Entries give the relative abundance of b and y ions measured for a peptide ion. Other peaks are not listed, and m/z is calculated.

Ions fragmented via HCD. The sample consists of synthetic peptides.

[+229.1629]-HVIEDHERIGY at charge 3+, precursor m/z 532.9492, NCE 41
182.081 8 (y1)
184.118 6 (b1++)
233.652 3 (b2++)
239.103 4 (y2)
290.194 1 (b3++)
354.716 2 (b4++)
367.229 100 (b1)
387.698 8 (y6++)
412.229 1 (b5++)
445.212 2 (y7++)
466.298 63 (b2)
480.759 1 (b6++)
508.288 15 (y4)
545.280 2 (b7++)
579.382 10 (b3)
623.331 3 (b8++)
637.330 30 (y5)
708.424 5 (b4)
774.389 37 (y6)
823.451 16 (b5)
889.416 13 (y7)
1018.459 13 (y8)
1131.543 6 (y9)
1230.611 4 (y10)

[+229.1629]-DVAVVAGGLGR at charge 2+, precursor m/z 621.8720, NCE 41
175.119 40 (y1)
232.140 8 (y2)
345.197 95 (b1)
402.246 7 (y4)
444.266 37 (b2)
459.267 16 (y5)
515.303 84 (b3)
530.305 21 (y6)
614.371 100 (b4)
629.373 27 (y7)
713.440 45 (b5)
728.441 21 (y8)
784.477 15 (b6)
799.478 38 (y9)
841.498 12 (b7)
898.547 90 (y10)
1011.604 3 (b9)

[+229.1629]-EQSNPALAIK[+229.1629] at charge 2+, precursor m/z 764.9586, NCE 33
359.213 45 (b1)
376.276 90 (y1)
487.271 33 (b2)
489.360 46 (y2)
560.397 60 (y3)
574.303 32 (b3)
673.481 30 (y4)
688.346 100 (b4)
744.518 14 (y5)
785.399 10 (b5)
841.571 99 (y6)
856.436 39 (b6)
955.614 20 (y7)
969.520 54 (b7)
1040.557 57 (b8)
1042.646 23 (y8)
1153.641 39 (b9)
1170.704 21 (y9)

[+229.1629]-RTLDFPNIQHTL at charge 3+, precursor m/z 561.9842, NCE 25
233.150 17 (y2)
358.219 59 (b4++)
370.208 14 (y3)
411.727 3 (y7++)
431.753 8 (b5++)
480.279 2 (b6++)
485.261 12 (y8++)
498.267 3 (y4)
537.301 14 (b7++)
593.843 17 (b8++)
657.872 100 (b9++)
715.430 3 (b4)
726.401 33 (b10++)
822.447 4 (y7)
969.515 12 (y8)
1186.678 2 (b8)
1314.737 2 (b9)

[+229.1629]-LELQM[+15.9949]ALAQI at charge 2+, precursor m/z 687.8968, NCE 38
132.102 6 (y1)
260.160 12 (y2)
331.198 4 (y3)
343.254 10 (b1)
472.297 33 (b2)
585.381 35 (b3)
713.440 100 (b4)
860.475 38 (b5)
931.512 75 (b6)
1044.596 21 (b7)
1115.633 12 (b8)

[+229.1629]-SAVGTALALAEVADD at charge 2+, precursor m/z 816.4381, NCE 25
249.072 16 (y2)
320.109 13 (y3)
419.177 23 (y4)
487.308 10 (b3)
548.220 13 (y5)
619.257 10 (y6)
645.377 10 (b5)
716.414 23 (b6)
732.341 6 (y7)
803.378 3 (y8)
829.498 42 (b7)
900.535 100 (b8)
1013.619 68 (b9)
1084.656 39 (b10)
1213.699 32 (b11)